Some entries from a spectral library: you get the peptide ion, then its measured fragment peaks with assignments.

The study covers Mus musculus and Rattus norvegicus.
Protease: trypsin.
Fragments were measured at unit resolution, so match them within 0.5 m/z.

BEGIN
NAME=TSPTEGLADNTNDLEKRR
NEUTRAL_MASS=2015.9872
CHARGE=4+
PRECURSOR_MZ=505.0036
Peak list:
260.2 5
294.1 3
371.1 6
414.9 2
421.0 3
427.9 3
439.0 3
444.7 7
449.2 8
453.7 19
458.0 35
458.8 4
463.2 3
464.0 3
465.5 3
466.6 3
470.1 6
471.1 2
471.9 6
472.9 4
474.0 3
474.8 3
476.3 4
477.2 3
478.4 12
514.8 5
516.3 4
531.9 3
537.5 3
538.4 4
543.8 9
544.4 2
550.2 2
564.6 3
568.9 3
573.5 10 = y9²⁺
574.5 2
577.6 10
581.0 7
582.6 5
586.8 35
604.4 7
610.5 100 = y16³⁺
612.3 6
613.3 2
614.7 3
618.4 6
622.1 4
622.9 2
624.3 6
625.6 2
629.4 3
630.9 21 = y10²⁺
639.4 14 = y17³⁺
640.3 2
650.0 4
657.1 2
658.0 4
666.5 10 = y11²⁺
685.5 2
686.4 2 = b7
703.5 3
815.6 4
879.6 5
END
Confidence in the match: 0.98

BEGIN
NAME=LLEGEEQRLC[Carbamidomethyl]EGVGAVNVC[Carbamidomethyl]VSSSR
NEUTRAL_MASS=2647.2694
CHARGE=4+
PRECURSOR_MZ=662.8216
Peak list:
257.1 13
349.2 11 = y3
375.2 19
401.3 14
403.1 20
404.2 16
436.2 50 = y4
446.2 14
472.3 10
499.6 14
535.2 60 = y5
536.2 9 = y5 iso1
568.7 9
575.9 11
581.1 23
586.6 9
597.5 9
600.3 9
614.0 9
615.0 10 = b10²⁺
619.0 28
621.4 11
622.2 10
622.9 15
626.6 16
627.6 13
628.2 13
631.8 16
636.1 12
637.0 12
675.2 21
695.3 100 = y6
696.3 15 = y6 iso1
700.8 10
708.1 28 = b12²⁺
734.4 10
741.3 12
750.1 12
751.5 9
757.3 24 = b13²⁺
758.2 16
765.0 12
766.1 9
767.4 22
774.0 10
784.3 12
785.9 23 = b14²⁺
786.7 12
794.4 21 = y7
796.4 15
800.0 14
802.3 13
808.1 9
814.9 28
821.6 75 = b15²⁺
850.2 10
864.7 35
870.9 30 = b16²⁺
871.7 10
886.7 12
908.4 11 = y8
928.1 69 = b17²⁺
977.8 28 = b18²⁺
1012.1 14
END
Confidence in the match: 0.99

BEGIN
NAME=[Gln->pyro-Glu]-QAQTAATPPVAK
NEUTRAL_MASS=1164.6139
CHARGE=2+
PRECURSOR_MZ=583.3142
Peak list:
212.0 4
218.1 4 = y2
257.1 8
311.1 7 = b3
374.2 5
394.0 25 = b4-H2O
412.2 12 = b4
414.2 4 = y4
419.3 4
420.1 4
437.2 5
455.3 4 = a5
465.2 68 = b5-H2O
474.4 4
475.4 4
480.0 4
482.0 3
483.2 48 = b5
487.0 8
493.1 4
509.8 5
511.3 79 = y5
529.1 5
529.9 6
531.3 3
536.2 9 = b6-H2O
537.0 9
538.1 4
542.0 4
543.2 12
546.6 4
547.4 5
548.4 6
549.3 6
550.6 8
551.7 6
552.4 10
554.2 63 = b6
555.4 3
556.5 19
557.2 5
558.5 4
606.4 4
612.3 100 = y6
616.3 8
637.2 6 = b7-H2O
655.3 50 = b7
665.4 50
678.3 6
683.4 83 = y7
686.2 3
709.5 3
734.3 4 = b8-H2O
736.4 15 = y8-H2O
745.4 14
746.4 5
754.5 8 = y8
837.4 6 = y9-H2O
908.4 28
909.5 15
930.5 4 = b10-H2O
948.4 7 = b10
1001.5 4 = b11-H2O
1019.6 8 = b11
END
Confidence in the match: 0.99

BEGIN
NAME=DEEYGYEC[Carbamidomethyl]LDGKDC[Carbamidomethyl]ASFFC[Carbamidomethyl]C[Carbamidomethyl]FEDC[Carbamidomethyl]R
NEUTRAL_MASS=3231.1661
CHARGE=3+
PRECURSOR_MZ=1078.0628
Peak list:
335.5 10
579.3 13 = y4
671.1 9
726.3 14 = y5
727.3 10
739.3 11 = b6-H2O
791.9 8
806.3 8
858.1 10
869.3 15 = y6-NH3
886.3 32 = y6 or b7
887.3 11
941.5 9
948.2 9
956.2 15
962.6 12
971.4 9
980.4 43
981.0 44
1019.1 15
1028.6 20
1030.2 9
1031.4 14
1037.9 41
1040.8 11
1043.3 11
1046.3 70 = y7 or b8
1047.4 38
1048.3 17
1094.4 9
1124.6 9
1144.4 9
1156.3 11
1165.6 22
1174.8 97
1182.1 9
1193.4 45 = y8
1194.5 25 = y8 iso1
1195.5 25
1202.6 8
1204.9 10
1230.2 45
1239.3 69
1274.5 8 = b10
1316.2 12
1320.3 20 = y20²⁺
1321.1 9
1328.5 11
1340.4 21 = y9
1349.0 55 = y21²⁺
1349.6 100
1408.0 9
1427.7 14
1428.5 18
1429.7 15
1431.0 69
1441.6 9 = b12-H2O
1450.4 9
1462.5 8
1486.6 9
1495.7 13
1530.4 18
1806.7 15
1893.8 15
END
Confidence in the match: 0.99